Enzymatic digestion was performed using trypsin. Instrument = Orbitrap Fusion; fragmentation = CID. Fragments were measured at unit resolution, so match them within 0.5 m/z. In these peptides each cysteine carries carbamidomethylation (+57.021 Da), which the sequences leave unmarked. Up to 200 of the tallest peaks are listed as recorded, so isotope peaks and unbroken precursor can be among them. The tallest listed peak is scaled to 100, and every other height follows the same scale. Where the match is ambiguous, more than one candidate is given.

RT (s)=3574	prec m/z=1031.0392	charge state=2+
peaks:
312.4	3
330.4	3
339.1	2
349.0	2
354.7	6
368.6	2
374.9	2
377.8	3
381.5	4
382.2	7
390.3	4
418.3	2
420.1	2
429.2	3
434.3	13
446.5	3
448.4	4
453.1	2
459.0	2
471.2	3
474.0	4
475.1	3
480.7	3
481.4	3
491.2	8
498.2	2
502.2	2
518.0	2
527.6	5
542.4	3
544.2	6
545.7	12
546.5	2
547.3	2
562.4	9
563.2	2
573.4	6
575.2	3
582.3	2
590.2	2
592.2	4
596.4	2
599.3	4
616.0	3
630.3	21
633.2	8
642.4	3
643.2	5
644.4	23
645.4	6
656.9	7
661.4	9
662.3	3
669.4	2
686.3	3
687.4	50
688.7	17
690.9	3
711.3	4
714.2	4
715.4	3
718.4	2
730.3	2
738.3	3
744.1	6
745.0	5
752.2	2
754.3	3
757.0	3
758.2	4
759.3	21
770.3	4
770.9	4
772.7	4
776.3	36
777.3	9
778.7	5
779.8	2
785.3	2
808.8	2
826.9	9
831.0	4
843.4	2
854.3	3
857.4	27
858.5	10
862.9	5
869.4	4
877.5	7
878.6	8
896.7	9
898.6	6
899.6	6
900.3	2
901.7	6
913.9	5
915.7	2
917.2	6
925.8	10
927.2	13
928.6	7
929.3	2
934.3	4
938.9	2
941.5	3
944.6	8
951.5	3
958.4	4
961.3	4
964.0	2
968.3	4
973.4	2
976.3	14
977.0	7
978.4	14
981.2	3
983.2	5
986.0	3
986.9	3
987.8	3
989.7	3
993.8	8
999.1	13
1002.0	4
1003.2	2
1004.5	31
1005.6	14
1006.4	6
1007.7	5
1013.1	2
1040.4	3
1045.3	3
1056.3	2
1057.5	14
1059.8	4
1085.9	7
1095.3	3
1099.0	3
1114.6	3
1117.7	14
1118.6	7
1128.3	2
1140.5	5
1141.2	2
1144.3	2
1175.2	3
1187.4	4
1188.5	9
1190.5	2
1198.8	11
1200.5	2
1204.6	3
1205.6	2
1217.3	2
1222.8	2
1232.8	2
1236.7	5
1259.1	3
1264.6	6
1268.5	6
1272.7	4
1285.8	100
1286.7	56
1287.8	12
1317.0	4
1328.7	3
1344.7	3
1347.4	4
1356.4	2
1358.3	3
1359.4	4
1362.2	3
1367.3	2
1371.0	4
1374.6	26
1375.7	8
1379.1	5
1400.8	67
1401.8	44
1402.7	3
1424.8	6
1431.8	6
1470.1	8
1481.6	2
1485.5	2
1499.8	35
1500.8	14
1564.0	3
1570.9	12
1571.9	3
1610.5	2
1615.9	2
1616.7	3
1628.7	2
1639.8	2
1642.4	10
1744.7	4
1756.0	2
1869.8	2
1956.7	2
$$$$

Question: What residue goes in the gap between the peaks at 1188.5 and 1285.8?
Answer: The distance between the peaks is 97.3, which fits the residue mass of proline (P), 97.1.

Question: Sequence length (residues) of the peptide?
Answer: Length: 21 residues.

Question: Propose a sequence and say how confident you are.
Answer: AYANAAVDPAIM[Oxidation]GIGPVSATR
Posterior probability: 99%

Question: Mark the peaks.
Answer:
434.3: y4
630.3: y6
687.4: y7
857.4: y9
1004.5: y10
1117.7: y11
1188.5: y12
1285.8: y13
1400.8: y14
1499.8: y15
1570.9: y16
491.2: b5
562.4: b6
661.4: b7
776.3: b8
1057.5: b11
1204.6: b12
1374.6: b14
1431.8: b15
544.2: b6-H2O
644.4: b7-NH3
759.3: b8-NH3
645.4: b7-NH3 M+1
662.3: b7 M+1
777.3: b8 M+1
858.5: y9 M+1
1005.6: y10 M+1
1118.6: y11 M+1
1205.6: b12 M+1
1286.7: y13 M+1
1375.7: b14 M+1
1401.8: y14 M+1
1500.8: y15 M+1
1571.9: y16 M+1

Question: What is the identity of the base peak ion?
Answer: The peak at m/z 1285.8 is the ion y13, which here means the last 13 residues (PAIMGIGPVSATR), charge 1+.

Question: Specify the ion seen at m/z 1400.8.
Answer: The peak at m/z 1400.8 is assigned to y14, which represents the last 14 residues (DPAIMGIGPVSATR), charge 1+.